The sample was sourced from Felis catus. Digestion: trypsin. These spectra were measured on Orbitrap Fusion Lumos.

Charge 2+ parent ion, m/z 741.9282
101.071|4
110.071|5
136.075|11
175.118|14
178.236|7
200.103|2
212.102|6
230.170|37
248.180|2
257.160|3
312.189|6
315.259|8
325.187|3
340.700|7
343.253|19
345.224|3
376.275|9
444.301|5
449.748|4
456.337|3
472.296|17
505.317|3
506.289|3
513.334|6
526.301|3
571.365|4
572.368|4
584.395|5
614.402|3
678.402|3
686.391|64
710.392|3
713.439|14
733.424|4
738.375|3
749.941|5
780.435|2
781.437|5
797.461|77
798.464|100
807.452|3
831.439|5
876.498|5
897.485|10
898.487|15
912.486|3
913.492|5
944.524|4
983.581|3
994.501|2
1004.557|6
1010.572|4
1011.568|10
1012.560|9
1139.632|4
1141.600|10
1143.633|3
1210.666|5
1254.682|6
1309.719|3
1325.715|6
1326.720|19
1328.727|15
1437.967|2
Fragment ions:
101.071 → imm. Q
175.118 → y1
230.170 → whole tag
257.160 → y2-17
315.259 → a1
325.187 → int(PNI)
343.253 → b1
345.224 → y3
444.301 → a2
472.296 → b2
571.365 → b3
686.391 → b4
780.435 → y7-17
797.461 → y7
897.485 → b6
912.486 → y8
1010.572 → b7
Top candidate: [TMT6plex]-LEVDPNIQAVR, almost certain
PTMs: a TMT 6/10/11-plex tag on the N-terminus
Intensity explained: 43%
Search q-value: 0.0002
Taxon: Felis catus
Precursor neutral mass: 1481.842 Da
Order not fixed by the main ion series: P5-N6, A9-V10